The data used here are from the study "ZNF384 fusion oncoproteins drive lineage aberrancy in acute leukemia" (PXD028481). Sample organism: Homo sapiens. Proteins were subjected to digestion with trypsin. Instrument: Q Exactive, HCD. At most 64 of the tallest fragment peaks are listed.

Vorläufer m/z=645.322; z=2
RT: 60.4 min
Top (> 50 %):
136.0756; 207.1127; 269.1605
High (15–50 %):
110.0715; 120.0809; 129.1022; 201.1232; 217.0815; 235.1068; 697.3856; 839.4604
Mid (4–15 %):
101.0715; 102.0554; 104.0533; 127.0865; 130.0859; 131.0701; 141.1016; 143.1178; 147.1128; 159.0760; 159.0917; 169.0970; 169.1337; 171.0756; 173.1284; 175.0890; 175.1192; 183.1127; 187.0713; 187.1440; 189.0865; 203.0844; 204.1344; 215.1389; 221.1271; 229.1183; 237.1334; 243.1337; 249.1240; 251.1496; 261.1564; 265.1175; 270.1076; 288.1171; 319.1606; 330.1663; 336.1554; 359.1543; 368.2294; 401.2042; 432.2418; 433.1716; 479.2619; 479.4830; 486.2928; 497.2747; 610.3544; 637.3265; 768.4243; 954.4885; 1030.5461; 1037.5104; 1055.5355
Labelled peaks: y2 at 269.16 | y3 at 368.23 | y4 at 497.27 | y5 at 610.35 | y6 at 697.39 | y7 at 768.42 | y8 at 839.46 | y9 at 954.49 | y10 at 1055.54 | b2 at 235.11 | b3 at 336.16 | y2-H2O at 251.15 | y4-H2O at 479.26 | b4-H2O at 433.17 | a2 at 207.11 | int AS at 159.08 | int SL-CO at 173.13 | int SL-H2O at 183.11 | int DA at 187.07 | int TD-CO at 189.09 | int SL at 201.12 | int LE-CO at 215.14 | int TD at 217.08 | int EV at 229.12 | int VH at 237.13 | int LE at 243.13 | int YT at 265.12 | int TDA-H2O at 270.11 | int TDA at 288.12 | int SLE at 330.17 | int TDAA at 359.15 | int ASLE at 401.20 | immonium E at 102.06 | immonium H at 110.07 | immonium Y at 136.08
Likeliest peptide: AYTDAASLEVHL, probability 0.99
Modifications: none | Monoisotopic mass: 1288.6299 Da | Explained intensity: 68% | Backbone bonds with an ion: 9 of 11 | Organism: Homo sapiens | Termini: one end was not made by the enzyme | Residues the ladder does not order: A1-Y2, H11-L12